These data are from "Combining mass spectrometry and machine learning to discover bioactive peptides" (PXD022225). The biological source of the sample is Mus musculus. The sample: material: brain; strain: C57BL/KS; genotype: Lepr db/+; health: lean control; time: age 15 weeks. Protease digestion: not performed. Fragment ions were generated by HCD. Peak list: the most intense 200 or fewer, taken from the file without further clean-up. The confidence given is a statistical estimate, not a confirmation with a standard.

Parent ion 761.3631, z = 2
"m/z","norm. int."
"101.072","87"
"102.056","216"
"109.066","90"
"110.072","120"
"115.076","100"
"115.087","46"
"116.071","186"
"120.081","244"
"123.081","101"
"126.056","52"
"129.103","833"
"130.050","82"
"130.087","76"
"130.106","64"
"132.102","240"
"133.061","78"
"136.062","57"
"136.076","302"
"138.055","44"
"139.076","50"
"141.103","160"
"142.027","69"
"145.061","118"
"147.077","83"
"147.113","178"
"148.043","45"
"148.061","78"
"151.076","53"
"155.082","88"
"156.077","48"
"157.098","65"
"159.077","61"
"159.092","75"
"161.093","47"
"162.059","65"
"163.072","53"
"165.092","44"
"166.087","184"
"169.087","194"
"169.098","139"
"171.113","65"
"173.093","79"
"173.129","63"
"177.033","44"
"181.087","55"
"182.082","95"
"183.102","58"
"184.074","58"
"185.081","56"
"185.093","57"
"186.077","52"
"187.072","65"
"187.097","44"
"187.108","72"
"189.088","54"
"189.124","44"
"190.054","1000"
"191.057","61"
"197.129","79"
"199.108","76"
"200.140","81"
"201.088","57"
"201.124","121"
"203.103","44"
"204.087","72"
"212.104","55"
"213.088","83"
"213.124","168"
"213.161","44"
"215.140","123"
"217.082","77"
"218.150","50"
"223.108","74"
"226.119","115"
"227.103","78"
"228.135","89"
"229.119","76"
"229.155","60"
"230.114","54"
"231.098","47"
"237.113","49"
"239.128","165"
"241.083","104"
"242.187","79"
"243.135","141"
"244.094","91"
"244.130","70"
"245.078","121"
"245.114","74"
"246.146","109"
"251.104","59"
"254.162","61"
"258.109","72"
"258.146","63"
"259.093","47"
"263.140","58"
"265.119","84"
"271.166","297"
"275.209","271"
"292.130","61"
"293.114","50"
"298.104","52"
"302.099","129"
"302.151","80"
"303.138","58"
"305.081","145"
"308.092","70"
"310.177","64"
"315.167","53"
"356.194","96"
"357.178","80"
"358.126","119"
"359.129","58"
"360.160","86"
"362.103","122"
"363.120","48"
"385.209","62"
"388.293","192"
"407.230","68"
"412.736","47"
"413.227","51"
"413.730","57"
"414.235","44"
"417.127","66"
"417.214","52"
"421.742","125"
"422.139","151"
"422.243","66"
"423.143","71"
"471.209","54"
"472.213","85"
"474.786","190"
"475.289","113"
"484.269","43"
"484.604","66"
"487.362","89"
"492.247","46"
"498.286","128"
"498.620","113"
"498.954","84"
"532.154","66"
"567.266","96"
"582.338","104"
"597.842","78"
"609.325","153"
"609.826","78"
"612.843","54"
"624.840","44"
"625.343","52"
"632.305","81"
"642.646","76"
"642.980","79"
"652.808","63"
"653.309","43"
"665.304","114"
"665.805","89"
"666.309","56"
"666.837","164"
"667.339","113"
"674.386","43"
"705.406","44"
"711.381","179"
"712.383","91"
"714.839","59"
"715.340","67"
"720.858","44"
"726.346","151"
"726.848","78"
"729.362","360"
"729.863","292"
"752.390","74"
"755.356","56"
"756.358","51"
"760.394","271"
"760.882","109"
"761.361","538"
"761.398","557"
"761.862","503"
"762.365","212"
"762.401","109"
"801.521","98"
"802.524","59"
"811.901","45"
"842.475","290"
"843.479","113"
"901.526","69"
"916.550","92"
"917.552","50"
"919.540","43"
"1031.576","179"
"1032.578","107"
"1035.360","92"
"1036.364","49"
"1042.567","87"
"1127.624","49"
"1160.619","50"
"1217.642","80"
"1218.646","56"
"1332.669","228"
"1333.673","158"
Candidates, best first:
  [Acetyl]-M[Oxidation]DGEDDSNLVIKK (99%)
Chemical formula: C62H104N16O26S
Monoisotopic mass: 1520.7028 Da
Backbone bonds with an ion: 10 of 12
Taxon: Mus musculus
Observed mass: 1520.712 Da
Fragment ions: 102.056 -> imm(E); 129.103 -> y1-H2O; 130.087 -> y1-NH3; 130.106 -> y1-H2O 13C; 147.113 -> y1; 162.059 -> a1; 190.054 -> b1; 191.057 -> b1 13C; 241.083 -> b2-CH4SO; 275.209 -> y2; 298.104 -> b3-CH4SO; 302.099 -> DGE internal; 305.081 -> b2; 315.167 -> SNL internal; 362.103 -> b3; 388.293 -> y3; 414.235 -> SNLV internal; 417.127 -> DGED internal; 487.362 -> y4; 609.325 -> y11^2+; 609.826 -> y11^2+ 13C; 666.837 -> y12^2+; 667.339 -> y12^2+ 13C; 729.362 -> prec-CH4SO^2+; 729.863 -> prec-CH4SO^2+ 13C; 761.361 -> prec^2+; 761.862 -> prec^2+ 13C; 762.365 -> prec^2+ 13C2; 801.521 -> y7; 802.524 -> y7 13C; 916.550 -> y8; 917.552 -> y8 13C; 1031.576 -> y9; 1032.578 -> y9 13C; 1035.360 -> b9; 1036.364 -> b9 13C; 1160.619 -> y10; 1217.642 -> y11; 1218.646 -> y11 13C; 1332.669 -> y12; 1333.673 -> y12 13C